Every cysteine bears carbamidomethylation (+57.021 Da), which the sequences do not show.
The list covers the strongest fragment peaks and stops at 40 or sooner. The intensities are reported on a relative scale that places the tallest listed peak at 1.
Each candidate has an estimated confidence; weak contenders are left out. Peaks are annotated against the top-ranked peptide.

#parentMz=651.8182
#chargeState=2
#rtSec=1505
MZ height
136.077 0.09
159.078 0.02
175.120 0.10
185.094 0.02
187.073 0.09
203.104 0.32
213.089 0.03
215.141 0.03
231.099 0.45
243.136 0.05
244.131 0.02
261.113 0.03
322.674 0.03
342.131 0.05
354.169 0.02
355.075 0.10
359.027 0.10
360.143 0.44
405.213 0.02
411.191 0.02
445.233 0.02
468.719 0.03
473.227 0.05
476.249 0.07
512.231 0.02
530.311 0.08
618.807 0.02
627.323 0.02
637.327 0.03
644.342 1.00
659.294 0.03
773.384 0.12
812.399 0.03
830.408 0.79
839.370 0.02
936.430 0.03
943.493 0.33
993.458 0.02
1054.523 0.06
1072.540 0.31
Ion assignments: 175.120 (y1), 405.213 (y3), 476.249 (y4), 644.342 (y6), 322.674 (y6^2+), 773.384 (y7), 830.408 (y8), 943.493 (y9), 1072.540 (y10), 231.099 (b2), 360.143 (b3), 473.227 (b4), 659.294 (b6), 812.399 (y8-H2O), 1054.523 (y10-H2O), 213.089 (b2-H2O), 342.131 (b3-H2O), 203.104 (a2), 445.233 (a4), 159.078 (internal-GE-CO), 187.073 (internal-GE), 215.141 (internal-EL-CO), 243.136 (internal-EL), 244.131 (internal-AAT)
Top hit: TEELGEPAATER
How sure: very strong, 99%
Mods: none
Theoretical neutral mass: 1301.6099 Da
Error: +9.1 ppm
Measured neutral mass: 1301.622 Da

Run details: Source organism: Homo sapiens. Frag. method: HCD.